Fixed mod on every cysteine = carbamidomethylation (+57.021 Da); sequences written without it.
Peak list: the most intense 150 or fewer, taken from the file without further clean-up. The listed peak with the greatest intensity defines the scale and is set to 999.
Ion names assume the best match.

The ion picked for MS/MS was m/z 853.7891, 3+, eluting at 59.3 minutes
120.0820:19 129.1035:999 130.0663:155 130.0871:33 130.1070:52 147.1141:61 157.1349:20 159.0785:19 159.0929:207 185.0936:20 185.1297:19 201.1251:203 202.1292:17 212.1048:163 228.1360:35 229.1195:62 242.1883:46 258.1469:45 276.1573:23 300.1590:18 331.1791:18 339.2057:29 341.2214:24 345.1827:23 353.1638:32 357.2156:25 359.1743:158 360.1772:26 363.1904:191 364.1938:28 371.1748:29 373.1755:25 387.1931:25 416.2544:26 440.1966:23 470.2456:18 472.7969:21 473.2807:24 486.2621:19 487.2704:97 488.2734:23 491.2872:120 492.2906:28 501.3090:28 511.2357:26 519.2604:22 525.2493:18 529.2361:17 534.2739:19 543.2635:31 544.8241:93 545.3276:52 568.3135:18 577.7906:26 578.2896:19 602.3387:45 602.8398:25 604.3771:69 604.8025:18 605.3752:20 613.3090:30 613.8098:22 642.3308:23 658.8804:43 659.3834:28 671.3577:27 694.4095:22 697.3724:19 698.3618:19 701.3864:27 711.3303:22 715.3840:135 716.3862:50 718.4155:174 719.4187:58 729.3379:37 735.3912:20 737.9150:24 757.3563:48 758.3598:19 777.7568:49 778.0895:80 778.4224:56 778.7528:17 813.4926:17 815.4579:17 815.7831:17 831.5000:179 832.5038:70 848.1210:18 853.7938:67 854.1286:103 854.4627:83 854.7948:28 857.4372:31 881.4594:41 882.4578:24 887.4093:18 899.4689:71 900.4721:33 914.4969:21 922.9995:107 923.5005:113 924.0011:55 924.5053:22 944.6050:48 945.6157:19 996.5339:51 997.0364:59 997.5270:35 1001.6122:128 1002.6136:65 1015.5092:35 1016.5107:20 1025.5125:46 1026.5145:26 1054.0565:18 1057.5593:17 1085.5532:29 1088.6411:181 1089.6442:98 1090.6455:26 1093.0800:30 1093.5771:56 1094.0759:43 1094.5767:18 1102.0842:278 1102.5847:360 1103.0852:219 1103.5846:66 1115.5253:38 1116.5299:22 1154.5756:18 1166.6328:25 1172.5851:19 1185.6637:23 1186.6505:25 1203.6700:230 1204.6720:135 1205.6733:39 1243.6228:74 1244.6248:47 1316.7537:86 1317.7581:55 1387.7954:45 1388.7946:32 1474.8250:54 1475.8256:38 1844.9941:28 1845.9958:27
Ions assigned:
ion	m/z
imm F	120.0820
y1-H2O	129.1035
y1-NH3	130.0871
y1-H2O 13C	130.1070
y1	147.1141
internal AL-CO	157.1349
internal SA	159.0785
imm W	159.0929
internal PS	185.0936
internal AL	185.1297
a2	201.1251
a2 13C	202.1292
internal PN	212.1048
internal LN	228.1360
b2	229.1195
internal IK	242.1883
y2-H2O	258.1469
y2	276.1573
internal ALD	300.1590
b3-H2O	339.2057
internal LLN	341.2214
y3-H2O	345.1827
internal PSW-H2O	353.1638
b3	357.2156
internal PNF	359.1743
internal PNF 13C	360.1772
y3	363.1904
y3 13C	364.1938
internal PSW	371.1748
internal LDSG	373.1755
internal SALD	387.1931
y7++	416.2544
y8++	472.7969
y4-H2O	473.2807
internal KPNF	487.2704
internal KPNF 13C	488.2734
y4	491.2872
y4 13C	492.2906
y9++	501.3090
b9-H2O++	534.2739
internal PNFPS	543.2635
y10++	544.8241
y10++ 13C	545.3276
b5	568.3135
b10-H2O++	577.7906
b10-H2O++ 13C	578.2896
y11++	602.3387
y11++ 13C	602.8398
y5	604.3771
y5 13C	605.3752
b11-H2O++	613.3090
b11-H2O++ 13C	613.8098
internal PSWSAL	642.3308
y12++	658.8804
y12++ 13C	659.3834
b6-H2O	697.3724
b6-NH3	698.3618
y6-NH3	701.3864
b6	715.3840
b6 13C	716.3862
y6	718.4155
y6 13C	719.4187
internal PNFPSW	729.3379
y14++	737.9150
y21+++	777.7568
y21+++ 13C	778.0895
y21+++ 13C2	778.4224
y21+++ 13C3	778.7528
y7-H2O	813.4926
y7	831.5000
y7 13C	832.5038
prec-NH3+++	848.1210
prec+++	853.7938
prec+++ 13C	854.1286
prec+++ 13C2	854.4627
prec+++ 13C3	854.7948
b8-H2O	881.4594
b8-H2O 13C	882.4578
b8	899.4689
b8 13C	900.4721
y17++	922.9995
y17++ 13C	923.5005
y17++ 13C2	924.0011
y17++ 13C3	924.5053
y18++	996.5339
y18++ 13C	997.0364
y9	1001.6122
y9 13C	1002.6136
a9	1057.5593
b9	1085.5532
y10	1088.6411
y10 13C	1089.6442
y10 13C2	1090.6455
y20-H2O++	1093.0800
y20-NH3++	1093.5771
y20-NH3++ 13C	1094.0759
y20-NH3++ 13C2	1094.5767
y20++	1102.0842
y20++ 13C	1102.5847
y20++ 13C2	1103.0852
y20++ 13C3	1103.5846
b10-H2O	1154.5756
b10	1172.5851
y11-H2O	1185.6637
y11-NH3	1186.6505
y11	1203.6700
y11 13C	1204.6720
y11 13C2	1205.6733
b11	1243.6228
b11 13C	1244.6248
y12	1316.7537
y12 13C	1317.7581
y13	1387.7954
y13 13C	1388.7946
y14	1474.8250
y14 13C	1475.8256
y17	1844.9941
y17 13C	1845.9958
Leading candidate: DIKPNFPSWSALDSGLLNLKSEK
Reliability: 99%
Formula: C116H183N29O36 | Backbone bonds with an ion: 19 of 22 | Observed mass: 2558.345 Da

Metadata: Organism of origin: Homo sapiens. The digestion used trypsin. For these spectra the fragmentation method was HCD.